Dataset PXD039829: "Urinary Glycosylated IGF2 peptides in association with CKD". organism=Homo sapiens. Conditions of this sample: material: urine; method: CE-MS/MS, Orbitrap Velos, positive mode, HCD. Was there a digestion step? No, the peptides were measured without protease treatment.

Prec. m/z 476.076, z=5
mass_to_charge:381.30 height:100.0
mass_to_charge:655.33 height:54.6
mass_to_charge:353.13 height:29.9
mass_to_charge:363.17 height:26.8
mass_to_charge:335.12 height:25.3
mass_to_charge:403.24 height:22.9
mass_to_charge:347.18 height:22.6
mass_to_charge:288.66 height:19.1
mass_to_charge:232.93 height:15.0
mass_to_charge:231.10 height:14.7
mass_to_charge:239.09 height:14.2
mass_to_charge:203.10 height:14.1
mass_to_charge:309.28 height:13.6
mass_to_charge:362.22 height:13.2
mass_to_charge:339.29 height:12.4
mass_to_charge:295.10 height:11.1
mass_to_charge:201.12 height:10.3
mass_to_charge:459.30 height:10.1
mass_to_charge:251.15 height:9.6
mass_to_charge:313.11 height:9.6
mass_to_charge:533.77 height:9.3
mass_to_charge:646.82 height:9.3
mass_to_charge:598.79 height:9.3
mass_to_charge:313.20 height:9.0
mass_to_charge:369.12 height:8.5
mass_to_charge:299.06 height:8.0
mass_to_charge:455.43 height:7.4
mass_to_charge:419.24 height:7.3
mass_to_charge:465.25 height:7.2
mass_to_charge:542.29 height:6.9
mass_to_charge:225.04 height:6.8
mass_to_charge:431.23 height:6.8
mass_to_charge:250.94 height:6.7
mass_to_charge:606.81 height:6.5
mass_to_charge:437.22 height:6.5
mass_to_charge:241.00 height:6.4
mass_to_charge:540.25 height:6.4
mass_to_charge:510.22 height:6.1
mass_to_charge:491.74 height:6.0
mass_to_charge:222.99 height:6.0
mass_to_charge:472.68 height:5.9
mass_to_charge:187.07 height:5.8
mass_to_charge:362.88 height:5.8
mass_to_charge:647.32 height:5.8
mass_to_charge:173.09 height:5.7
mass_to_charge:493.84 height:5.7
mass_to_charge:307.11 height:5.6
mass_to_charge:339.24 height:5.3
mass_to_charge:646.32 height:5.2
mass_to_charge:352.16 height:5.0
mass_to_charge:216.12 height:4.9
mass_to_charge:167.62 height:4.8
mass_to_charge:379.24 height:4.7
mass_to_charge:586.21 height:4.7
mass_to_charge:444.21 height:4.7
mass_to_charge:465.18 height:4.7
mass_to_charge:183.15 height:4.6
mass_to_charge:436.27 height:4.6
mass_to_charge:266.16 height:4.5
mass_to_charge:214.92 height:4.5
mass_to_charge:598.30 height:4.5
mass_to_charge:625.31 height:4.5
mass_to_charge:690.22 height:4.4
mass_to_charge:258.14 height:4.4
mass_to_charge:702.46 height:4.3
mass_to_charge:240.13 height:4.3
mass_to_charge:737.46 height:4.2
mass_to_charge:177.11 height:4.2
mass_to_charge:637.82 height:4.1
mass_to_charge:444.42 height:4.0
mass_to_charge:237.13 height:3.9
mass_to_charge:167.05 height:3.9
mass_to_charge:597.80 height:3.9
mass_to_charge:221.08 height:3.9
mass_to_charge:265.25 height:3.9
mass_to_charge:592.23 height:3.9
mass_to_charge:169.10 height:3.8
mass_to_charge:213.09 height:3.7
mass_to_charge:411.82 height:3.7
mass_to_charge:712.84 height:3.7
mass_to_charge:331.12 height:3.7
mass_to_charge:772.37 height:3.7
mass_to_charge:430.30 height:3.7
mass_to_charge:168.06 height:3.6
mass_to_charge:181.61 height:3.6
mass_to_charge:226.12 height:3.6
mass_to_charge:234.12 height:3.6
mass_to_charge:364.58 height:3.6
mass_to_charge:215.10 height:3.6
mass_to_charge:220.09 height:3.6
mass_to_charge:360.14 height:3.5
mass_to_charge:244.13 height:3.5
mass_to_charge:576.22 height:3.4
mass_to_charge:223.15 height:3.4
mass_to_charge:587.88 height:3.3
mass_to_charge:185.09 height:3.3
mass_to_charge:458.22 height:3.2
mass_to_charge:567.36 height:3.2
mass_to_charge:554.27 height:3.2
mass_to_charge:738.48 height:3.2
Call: ADLSGVTEEAPLKLSKAVHKAVL - good, 90%
Mods: none
Elemental formula: C106H182N28O33
Calculated monoisotopic mass: 2375.3424 Da
Precursor neutral mass: 2375.344 Da
Order taken from the database: A1-D2, L3-G5, V6-A10, P11-K16, A17-V18, K20-L23
Matched peaks:
430.30 y(4)
567.36 y(5)
737.46 y(7)
702.46 y(13)^2+
187.07 b(2)
444.21 b(5)